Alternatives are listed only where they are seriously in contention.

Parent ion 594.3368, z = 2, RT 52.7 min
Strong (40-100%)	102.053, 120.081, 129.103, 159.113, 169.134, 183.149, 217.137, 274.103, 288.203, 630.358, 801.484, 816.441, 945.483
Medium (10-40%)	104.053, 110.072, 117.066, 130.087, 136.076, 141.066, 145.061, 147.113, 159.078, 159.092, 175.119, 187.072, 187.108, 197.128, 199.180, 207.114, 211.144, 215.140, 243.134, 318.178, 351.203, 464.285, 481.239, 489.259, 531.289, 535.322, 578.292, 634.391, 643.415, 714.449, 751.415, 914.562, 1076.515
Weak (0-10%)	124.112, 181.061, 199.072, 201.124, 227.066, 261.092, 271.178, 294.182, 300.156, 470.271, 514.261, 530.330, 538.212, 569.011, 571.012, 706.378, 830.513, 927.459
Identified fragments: 175.119 -> y1 +R, 288.203 -> y2 +I, 530.330 -> y4 +EI, 643.415 -> y5 +L, 714.449 -> y6 +A, 801.484 -> y7 +S, 914.562 -> y8 +L, 145.061 -> b2 +SG, 274.103 -> b3 +E, 271.178 -> y2-NH3, 117.066 -> a2, 300.156 -> int. GEL, 102.053 -> E immonium
Ranked matches:
* SGELSALEIIR (firm, 99%)
Modified residues: none; Calculated monoisotopic mass: 1186.6558 Da; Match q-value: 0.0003; Protein: Glutamyl-tRNA(Gln) amidotransferase subunit A (gatA, S6A3M9); Residues whose order the peaks leave open: S1-G2, E8-I9
Likely interfering peptide: EDDPVVALGFK (2+), giving 147.113 -> y1, 294.182 -> y2, 351.203 -> y3, 464.285 -> y4, 535.322 -> y5, 634.391 -> y6, 830.513 -> y8

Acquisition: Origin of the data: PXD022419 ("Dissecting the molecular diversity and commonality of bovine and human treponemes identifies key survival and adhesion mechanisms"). Conditions of this sample: organism: Treponema pedis; material: cell pellet. The digesting enzyme was trypsin. The instrument in this experiment was Q Exactive.